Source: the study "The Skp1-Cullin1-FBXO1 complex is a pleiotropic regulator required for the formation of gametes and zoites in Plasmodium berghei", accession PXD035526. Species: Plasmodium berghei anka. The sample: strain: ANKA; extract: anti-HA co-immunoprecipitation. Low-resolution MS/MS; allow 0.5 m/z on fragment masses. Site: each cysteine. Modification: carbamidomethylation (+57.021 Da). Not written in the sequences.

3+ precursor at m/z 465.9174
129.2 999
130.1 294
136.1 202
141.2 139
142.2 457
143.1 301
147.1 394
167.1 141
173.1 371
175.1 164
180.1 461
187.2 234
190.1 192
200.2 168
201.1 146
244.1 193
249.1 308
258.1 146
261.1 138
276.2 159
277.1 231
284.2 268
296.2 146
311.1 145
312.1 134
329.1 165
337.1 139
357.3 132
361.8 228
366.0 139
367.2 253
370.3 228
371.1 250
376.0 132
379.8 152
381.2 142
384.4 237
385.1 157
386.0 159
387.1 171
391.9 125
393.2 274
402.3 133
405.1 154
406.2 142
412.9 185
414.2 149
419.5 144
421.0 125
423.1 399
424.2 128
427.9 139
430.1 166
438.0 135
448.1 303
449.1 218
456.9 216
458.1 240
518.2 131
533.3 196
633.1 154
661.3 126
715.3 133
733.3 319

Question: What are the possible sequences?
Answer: LM(+15.99)TSTISIKEEK (prob. 0.99)

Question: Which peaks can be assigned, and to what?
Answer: 147.1 [y1], 261.1 [b2], 276.2 [y2], 405.1 [y3], 533.3 [y4], 733.3 [y6]

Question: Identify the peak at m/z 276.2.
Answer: m/z 276.2 is labelled y2, which refers to the last 2 residues (EK), charge 1+.

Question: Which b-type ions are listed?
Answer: b2.

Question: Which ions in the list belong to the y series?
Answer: y1, y2, y3, y4 and y6.